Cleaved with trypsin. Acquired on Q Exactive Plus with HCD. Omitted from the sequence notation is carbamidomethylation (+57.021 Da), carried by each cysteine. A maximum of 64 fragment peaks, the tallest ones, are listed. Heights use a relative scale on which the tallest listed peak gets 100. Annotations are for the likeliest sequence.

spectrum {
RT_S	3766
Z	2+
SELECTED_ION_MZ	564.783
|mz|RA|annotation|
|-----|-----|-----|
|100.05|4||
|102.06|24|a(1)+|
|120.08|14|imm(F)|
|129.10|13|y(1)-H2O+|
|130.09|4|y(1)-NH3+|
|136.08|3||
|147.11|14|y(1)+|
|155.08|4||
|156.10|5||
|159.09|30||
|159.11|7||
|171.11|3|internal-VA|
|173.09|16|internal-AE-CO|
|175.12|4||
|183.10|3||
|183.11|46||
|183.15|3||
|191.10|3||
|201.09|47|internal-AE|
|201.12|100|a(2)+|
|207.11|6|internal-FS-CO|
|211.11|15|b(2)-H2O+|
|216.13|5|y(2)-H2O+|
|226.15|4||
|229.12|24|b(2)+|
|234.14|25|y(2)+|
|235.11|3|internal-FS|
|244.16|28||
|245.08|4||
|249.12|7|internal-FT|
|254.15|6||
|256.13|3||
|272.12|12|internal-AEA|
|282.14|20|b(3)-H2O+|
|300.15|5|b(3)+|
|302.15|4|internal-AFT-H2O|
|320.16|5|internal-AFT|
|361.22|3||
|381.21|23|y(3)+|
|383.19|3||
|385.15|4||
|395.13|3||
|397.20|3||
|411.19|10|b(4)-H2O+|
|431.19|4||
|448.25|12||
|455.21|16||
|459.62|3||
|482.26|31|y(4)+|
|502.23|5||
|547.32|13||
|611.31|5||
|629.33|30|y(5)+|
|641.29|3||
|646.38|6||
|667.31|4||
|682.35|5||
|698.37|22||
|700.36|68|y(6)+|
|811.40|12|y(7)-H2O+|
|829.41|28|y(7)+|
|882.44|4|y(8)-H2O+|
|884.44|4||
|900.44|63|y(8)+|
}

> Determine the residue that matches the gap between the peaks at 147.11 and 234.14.
The interval measures 87.03 and matches serine (S), residue mass 87.03.

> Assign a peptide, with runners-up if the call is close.
1. EVAEAFTFSK: 99%

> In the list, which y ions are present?
y1, y2, y3, y4, y5, y6, y7 and y8.

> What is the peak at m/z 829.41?
What appears at m/z 829.41 is y(7)+, namely the last 7 residues (EAFTFSK), charge 1+.

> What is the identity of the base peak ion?
Peak at m/z 201.12, assigned a(2)+: the first 2 residues (EV), charge 1+, minus CO.

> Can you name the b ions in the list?
b2 and b3.